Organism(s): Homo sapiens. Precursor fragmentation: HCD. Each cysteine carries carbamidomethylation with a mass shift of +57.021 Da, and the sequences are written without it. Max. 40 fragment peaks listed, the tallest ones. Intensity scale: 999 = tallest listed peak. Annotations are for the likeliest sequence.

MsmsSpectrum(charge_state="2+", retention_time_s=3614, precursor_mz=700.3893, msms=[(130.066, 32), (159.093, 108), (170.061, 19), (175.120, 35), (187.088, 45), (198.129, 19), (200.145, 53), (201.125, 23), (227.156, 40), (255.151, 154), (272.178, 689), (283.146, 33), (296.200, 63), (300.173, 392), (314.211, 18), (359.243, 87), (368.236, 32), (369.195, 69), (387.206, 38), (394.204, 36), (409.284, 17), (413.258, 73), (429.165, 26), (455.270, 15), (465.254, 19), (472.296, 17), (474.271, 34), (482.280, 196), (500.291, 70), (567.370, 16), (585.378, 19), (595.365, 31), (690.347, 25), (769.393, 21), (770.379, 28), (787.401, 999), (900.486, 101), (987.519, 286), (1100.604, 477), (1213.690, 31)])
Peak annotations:
m/z 175.120: y1
m/z 359.243: y3
m/z 474.271: y4
m/z 690.347: y6
m/z 787.401: y7
m/z 394.204: y7(2+)
m/z 900.486: y8
m/z 987.519: y9
m/z 1100.604: y10
m/z 1213.690: y11
m/z 300.173: b2
m/z 413.258: b3
m/z 500.291: b4
m/z 769.393: y7-H2O
m/z 770.379: y7-NH3
m/z 482.280: b4-H2O
m/z 595.365: b5-H2O
m/z 272.178: a2
m/z 472.296: a4
m/z 201.125: internal LS
m/z 296.200: internal ILS-H2O
m/z 314.211: internal ILS
m/z 429.165: internal PSED
m/z 159.093: imm. W
Candidates, best first:
1. WILSIPSEDIAR | very high, 99%
PTMs: none; Elemental formula: C64H102N16O19; Calculated monoisotopic mass: 1398.7507 Da; Precursor mass error: +9.5 ppm; Share of listed intensity explained: 86%; Backbone bonds with an ion: 9 of 11; Source protein: tRNA (guanine(10)-N(2))-methyltransferase TRMT11 (TRMT11, Q7Z4G4)